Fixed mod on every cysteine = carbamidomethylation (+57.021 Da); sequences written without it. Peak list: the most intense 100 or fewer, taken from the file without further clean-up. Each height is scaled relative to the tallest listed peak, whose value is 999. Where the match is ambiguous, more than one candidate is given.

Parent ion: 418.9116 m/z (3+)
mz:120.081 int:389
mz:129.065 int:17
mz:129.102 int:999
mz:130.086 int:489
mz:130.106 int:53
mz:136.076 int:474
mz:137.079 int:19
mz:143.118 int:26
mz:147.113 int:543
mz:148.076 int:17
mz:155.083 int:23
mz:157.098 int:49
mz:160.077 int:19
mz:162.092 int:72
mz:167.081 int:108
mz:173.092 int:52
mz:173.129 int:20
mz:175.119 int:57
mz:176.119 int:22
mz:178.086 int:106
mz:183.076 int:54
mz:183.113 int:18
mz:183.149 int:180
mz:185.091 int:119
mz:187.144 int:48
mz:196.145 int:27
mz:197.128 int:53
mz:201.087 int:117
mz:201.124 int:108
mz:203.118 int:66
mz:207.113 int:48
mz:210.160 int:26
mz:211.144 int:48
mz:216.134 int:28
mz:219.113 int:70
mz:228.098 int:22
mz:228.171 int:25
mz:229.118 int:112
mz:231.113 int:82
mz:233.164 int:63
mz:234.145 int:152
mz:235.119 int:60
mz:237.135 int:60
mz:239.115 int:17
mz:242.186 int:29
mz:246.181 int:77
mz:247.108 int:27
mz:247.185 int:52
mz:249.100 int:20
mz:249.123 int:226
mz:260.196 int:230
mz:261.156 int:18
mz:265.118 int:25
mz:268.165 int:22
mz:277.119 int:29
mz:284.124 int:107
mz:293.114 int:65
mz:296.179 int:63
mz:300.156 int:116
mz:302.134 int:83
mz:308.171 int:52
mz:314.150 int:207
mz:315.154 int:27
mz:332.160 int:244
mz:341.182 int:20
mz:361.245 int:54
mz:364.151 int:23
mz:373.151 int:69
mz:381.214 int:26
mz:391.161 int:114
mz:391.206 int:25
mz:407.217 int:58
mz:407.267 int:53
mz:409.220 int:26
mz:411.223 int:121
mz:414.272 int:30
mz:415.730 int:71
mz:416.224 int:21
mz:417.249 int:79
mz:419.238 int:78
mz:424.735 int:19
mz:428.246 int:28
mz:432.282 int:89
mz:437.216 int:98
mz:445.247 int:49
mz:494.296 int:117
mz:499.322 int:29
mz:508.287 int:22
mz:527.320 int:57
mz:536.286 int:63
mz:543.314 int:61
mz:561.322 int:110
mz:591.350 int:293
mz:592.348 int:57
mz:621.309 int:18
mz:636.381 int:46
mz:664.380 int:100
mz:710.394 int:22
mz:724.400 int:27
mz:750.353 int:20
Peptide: KVEAVHPSFIK (prob. 0.99)
Modifications: none
Mass error: -0.2 ppm
Backbone bonds with an ion: 8 of 10
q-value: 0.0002
Protein: Sodium/glutamate symporter (TDE_0361, Q73QT2)
Organism: Treponema denticola
Neutral mass: 1253.713 Da
Order taken from the database: K1-V2, E3-A4
Interpreted peaks: y1 = 147.113 | y2 = 260.196 | y3 = 407.267 | y4 = 494.296 | y5 = 591.350 | y5++ = 296.179 | b2 = 228.171 | b4 = 428.246 | b5 = 527.320 | b6 = 664.380 | b7++ = 381.214 | b8++ = 424.735 | y1-H2O = 129.102 | y1-NH3 = 130.086 | y2-H2O = 242.186 | y6-H2O = 710.394 | b2-H2O = 210.160 | b2-NH3 = 211.144 | b4-NH3 = 411.223 | b8-H2O++ = 415.730 | b8-NH3++ = 416.224 | a5 = 499.322 | a6 = 636.381 | internal VEA = 300.156 | internal AVH = 308.171 | internal PSF-H2O = 314.150 | internal PSF = 332.160 | internal EAVH = 437.216 | internal PSFI = 445.247 | Imm-F = 120.081 | y1-H2O iso1 = 130.106 | internal PSF-H2O iso1 = 315.154 | y5 iso1 = 592.348

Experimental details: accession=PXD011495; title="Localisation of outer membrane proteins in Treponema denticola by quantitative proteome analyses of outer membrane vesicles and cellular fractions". The biological material was derived from Treponema denticola ATCC 35405. Recorded for this sample: strain: ATCC 35405. Digestion was done with trypsin. The measurements were made on Q Exactive.